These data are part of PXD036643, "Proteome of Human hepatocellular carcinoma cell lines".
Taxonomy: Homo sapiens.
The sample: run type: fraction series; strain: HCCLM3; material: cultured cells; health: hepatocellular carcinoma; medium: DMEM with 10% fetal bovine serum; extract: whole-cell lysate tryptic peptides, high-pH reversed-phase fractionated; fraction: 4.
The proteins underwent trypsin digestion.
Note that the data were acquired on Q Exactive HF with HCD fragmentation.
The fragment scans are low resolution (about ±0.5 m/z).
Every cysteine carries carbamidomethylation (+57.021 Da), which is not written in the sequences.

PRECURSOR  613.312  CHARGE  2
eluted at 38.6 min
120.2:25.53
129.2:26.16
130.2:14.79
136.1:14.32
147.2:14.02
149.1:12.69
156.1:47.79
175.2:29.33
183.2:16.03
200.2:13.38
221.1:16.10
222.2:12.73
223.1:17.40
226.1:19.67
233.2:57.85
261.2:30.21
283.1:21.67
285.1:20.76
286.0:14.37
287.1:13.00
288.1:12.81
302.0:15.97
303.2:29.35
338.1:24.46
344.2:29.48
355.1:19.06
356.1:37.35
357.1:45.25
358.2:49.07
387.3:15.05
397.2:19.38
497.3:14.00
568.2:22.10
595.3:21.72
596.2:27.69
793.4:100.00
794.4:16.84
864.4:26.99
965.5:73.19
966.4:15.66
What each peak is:
175.2 → y1
338.1 → y2
568.2 → y4
793.4 → y6
397.2 → y6^2+
864.4 → y7
965.5 → y8
261.2 → b2
344.2 → b3-18
233.2 → a2
136.1 → imm. Y
794.4 → y6 iso1
966.4 → y8 iso1
Call: FLTAPQTEYR
Est. probability: 99%
Lower-ranked matches: none
Mods: none
Elemental formula: C56H84N14O17
Matched intensity: 44%
Cleavages seen: 6 of 9
Protein: UDP-glucuronosyltransferase 1A6 (UGT1A6, P19224)
Location: 104-113
Precursor neutral mass: 1224.609 Da
Peptide ends: one end was not made by the enzyme
Residues the ladder does not order: F1-L2, P5-Q6, T7-E8